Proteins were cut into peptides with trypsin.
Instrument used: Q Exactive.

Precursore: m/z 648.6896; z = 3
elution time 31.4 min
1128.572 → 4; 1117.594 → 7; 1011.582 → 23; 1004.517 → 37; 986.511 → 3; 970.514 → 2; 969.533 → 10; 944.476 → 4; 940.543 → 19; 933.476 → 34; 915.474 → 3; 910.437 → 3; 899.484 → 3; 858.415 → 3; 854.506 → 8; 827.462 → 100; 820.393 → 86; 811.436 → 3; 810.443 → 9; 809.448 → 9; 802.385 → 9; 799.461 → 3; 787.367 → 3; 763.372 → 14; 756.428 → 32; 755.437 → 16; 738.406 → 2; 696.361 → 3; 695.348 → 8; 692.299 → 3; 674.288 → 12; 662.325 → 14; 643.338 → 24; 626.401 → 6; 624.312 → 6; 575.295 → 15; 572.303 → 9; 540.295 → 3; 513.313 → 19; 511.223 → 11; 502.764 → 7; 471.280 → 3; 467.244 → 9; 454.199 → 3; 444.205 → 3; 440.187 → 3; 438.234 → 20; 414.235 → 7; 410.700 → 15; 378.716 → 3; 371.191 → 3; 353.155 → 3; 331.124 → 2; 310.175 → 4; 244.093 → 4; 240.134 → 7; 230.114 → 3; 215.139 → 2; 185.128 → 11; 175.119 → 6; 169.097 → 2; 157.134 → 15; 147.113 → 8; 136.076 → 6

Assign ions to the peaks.
147.113 y1 +K | 310.175 y2 +Y | 438.234 y4 +GA | 575.295 y5 +H | 662.325 y6 +S | 763.372 y7 +T | 820.393 y8 +G | 410.700 y8++ | 933.476 y9 +I | 467.244 y9++ | 1004.517 y10 +A | 502.764 y10++ | 1117.594 y11 +I | 572.303 b5 | 643.338 b6 +A | 756.428 b7 +L | 378.716 b7++ | 827.462 b8 +A | 414.235 b8++ | 940.543 b9 +I | 1011.582 b10 +A | 899.484 b18++ | 802.385 y8-H2O | 915.474 y9-H2O | 986.511 y10-H2O | 738.406 b7-H2O | 809.448 b8-H2O | 810.443 b8-NH3 | 799.461 a8 | 157.134 int. AL-CO | 185.128 int. AL | 230.114 int. TQ | 353.155 int. SHGA | 371.191 int. DALA | 444.205 int. TQVD | 136.076 immonium Y

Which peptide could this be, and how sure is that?
1. KTQVDALAIAIGTSHGAYK, 99%